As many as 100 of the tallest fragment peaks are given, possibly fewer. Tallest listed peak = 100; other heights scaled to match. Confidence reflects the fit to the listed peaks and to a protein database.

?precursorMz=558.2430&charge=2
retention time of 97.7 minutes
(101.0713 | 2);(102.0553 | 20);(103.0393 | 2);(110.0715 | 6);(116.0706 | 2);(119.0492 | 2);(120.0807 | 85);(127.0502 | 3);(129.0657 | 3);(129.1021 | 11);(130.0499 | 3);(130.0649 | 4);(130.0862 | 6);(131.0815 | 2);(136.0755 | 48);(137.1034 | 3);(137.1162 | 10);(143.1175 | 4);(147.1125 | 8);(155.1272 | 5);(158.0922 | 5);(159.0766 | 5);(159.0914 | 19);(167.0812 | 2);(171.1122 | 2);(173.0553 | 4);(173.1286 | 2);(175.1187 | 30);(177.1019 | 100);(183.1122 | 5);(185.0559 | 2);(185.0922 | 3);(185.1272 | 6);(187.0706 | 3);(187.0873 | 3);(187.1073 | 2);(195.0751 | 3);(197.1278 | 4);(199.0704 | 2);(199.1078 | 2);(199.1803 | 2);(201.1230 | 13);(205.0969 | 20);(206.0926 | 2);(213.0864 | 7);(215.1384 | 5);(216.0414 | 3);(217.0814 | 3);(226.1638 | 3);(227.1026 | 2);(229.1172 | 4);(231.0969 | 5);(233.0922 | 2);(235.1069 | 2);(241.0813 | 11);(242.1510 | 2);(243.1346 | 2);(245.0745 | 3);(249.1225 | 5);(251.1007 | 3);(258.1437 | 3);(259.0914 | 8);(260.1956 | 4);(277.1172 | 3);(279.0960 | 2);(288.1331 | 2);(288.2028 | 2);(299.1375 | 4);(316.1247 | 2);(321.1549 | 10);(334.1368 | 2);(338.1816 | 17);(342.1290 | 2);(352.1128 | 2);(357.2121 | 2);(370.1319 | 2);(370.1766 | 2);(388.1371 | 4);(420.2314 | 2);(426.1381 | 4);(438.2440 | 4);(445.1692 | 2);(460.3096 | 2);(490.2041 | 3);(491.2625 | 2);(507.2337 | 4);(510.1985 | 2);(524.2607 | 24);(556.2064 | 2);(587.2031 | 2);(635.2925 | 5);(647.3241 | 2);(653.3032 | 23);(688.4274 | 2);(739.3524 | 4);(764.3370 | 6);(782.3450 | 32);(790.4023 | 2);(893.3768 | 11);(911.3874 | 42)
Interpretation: GFEEQ[+0.9840]WYR (prob. 99%)
Formula: C52H66N12O16; Precursor mass error: -0.5 ppm; Explained intensity: 69%; Bonds covered: 6 of 7; Source protein: Beta-glucuronidase (GUSB, P08236); Neutral mass: 1114.471 Da
Fragment matches: a2 = 177.10; F immonium = 120.08; Y immonium = 136.08; y6 = 911.39; y5 = 782.35; y1 = 175.12; y3 = 524.26; y4 = 653.30; b2 = 205.10; E immonium = 102.06; W immonium = 159.09; y2 = 338.18; y6-H2O = 893.38; int. EE-H2O = 241.08; y2-NH3 = 321.15; int. EE = 259.09; y5-H2O = 764.34; y4-H2O = 635.29; int. EE-CO = 231.10; y1-NH3 = 158.09; int. FE-CO = 249.12; y3-NH3 = 507.23; int. EEQ[+0.9840] = 388.14; b2-H2O = 187.09; int. FE = 277.12; b3 = 334.14; b4-H2O = 445.17; b3-H2O = 316.12

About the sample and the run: The sample originates from Homo sapiens. Conditions of this sample: material: breast tumour tissue (FFPE) spiked with super-SILAC mix. Protease for the digest: trypsin. MS2 fragmentation method: HCD.